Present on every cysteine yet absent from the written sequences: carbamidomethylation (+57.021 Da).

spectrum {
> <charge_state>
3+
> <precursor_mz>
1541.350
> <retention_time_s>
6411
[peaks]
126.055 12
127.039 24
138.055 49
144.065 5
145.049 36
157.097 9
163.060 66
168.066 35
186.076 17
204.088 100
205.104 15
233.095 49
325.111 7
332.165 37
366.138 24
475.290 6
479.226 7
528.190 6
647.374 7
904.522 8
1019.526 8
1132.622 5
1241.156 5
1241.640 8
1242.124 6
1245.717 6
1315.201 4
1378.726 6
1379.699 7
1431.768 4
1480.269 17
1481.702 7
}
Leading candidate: TMVFPVMYLN[+1864.6342]ESVLIDKETASQLK via the M+1 peak
Confidence: 0.90
Molecular formula: C194H318N30O93S2
Explained intensity: 68%
Bonds covered: 9 of 23
Protein: Lysosome membrane protein 2 (Scarb2, P27615)
Location: 403-426
Taxon: Rattus norvegicus
Precursor neutral mass: 4621.028 Da (M+1 peak)
Annotation: HexNAc fragment oxonium 138.055, HexNAc fragment oxonium 144.065, HexNAc-2H2O oxonium 168.066, HexNAc-H2O oxonium 186.076, HexNAc oxonium 204.088, a2 205.104, b2 233.095, b3 332.165, HexHexNAc oxonium 366.138, y4 475.290, b4 479.226, Hex2HexNAc oxonium 528.190, y6 647.374, y8 904.522, y9 1019.526, y10 1132.622, y11 1245.717, Y0^2 1378.726, Y1^2 1480.269

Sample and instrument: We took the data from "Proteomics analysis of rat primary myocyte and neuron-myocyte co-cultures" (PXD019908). This one is from Rattus norvegicus. The sample was digested using trypsin. The mass spectrometer used for acquisition was Q Exactive.